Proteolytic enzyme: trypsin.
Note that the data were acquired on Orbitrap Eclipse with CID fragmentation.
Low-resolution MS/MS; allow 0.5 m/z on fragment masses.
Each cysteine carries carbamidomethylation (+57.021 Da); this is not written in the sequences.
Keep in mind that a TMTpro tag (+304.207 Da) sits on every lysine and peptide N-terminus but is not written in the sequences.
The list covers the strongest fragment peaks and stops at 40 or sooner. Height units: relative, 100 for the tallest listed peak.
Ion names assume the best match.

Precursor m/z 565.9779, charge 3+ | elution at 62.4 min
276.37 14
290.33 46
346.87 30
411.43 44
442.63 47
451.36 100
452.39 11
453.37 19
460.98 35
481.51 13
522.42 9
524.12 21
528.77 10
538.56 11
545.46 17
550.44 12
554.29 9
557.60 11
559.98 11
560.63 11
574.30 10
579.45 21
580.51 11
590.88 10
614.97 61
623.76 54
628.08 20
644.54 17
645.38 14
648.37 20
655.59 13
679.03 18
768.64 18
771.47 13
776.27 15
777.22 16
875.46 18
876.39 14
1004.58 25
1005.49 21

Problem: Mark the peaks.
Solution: 776.27 [y6]; 875.46 [y7 +V]; 1004.58 [y8 +E]; 628.08 [y10++ +HL]; 579.45 [b2 +HH]; 290.33 [b2++]; 346.87 [b3++ +L]; 411.43 [b4++ +E]; 460.98 [b5++ +V]; 590.88 [b7++ +ME]; 655.59 [b8++ +E]; 580.51 [b2 iso1]

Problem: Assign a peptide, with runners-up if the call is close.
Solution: HHLEVMEELVR
Estimated confidence: 99%
Also possible: none found

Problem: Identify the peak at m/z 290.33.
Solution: For m/z 290.33, the assignment is b2++: the first 2 residues (HH), charge 2+.

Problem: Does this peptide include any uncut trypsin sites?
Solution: No, none.